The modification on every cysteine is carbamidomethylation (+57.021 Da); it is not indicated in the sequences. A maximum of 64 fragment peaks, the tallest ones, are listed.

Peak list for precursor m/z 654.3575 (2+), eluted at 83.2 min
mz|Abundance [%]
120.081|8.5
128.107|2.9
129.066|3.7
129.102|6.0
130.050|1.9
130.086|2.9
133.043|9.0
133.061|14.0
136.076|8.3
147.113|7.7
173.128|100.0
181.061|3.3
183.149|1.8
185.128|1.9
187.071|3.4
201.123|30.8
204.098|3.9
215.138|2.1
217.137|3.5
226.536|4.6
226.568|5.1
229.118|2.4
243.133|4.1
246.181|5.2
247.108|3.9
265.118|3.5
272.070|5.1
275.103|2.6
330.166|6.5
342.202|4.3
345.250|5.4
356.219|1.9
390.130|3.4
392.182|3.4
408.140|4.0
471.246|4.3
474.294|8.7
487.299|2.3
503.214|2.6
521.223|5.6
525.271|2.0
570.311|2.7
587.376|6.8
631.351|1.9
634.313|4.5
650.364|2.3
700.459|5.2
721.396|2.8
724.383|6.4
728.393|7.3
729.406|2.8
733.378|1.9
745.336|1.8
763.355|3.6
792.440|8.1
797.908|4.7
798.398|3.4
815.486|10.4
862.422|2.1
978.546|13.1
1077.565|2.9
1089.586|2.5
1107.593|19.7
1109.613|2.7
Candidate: SIEYDLIEVVK
Reliability: probable
Could also be: SIEYDLLEVVK - outside chance
These differ only by I and L, which have the same mass.
Mods: none | Molecular formula: C60H98N12O20 | Mass error: -1.2 ppm | Cleavages seen: 9 of 10 | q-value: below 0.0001 | Source protein: DUF4340 domain-containing protein (Ferpe_0548, H9UAZ2) | Organism: Fervidobacterium pennivorans | Order not shown by the fragments: S1-I2
Peak annotations for the leading candidate:
y1-H2O: 129.102
y1-NH3: 130.086
immonium Y: 136.076
y1: 147.113
a2: 173.128
b2: 201.123
int. IE-CO: 215.138
int. DL: 229.118
int. IE: 243.133
y2: 246.181
b3: 330.166
int. DLI: 342.202
y3: 345.250
int. LIE: 356.219
int. EYD-H2O: 390.130
int. YDL: 392.182
int. EYD: 408.140
int. DLIE: 471.246
y4: 474.294
int. IEYD: 521.223
y5: 587.376
y6: 700.459
y7: 815.486
y8: 978.546
y9-H2O: 1089.586
y9: 1107.593

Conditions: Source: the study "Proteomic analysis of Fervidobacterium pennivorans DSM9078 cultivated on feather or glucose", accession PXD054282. Sample source (organism): Fervidobacterium pennivorans DSM 9078. The sample: strain: DSM 9078; genome: CP003260. enzyme=trypsin. Tandem mass spectra were obtained on Orbitrap Exploris 480.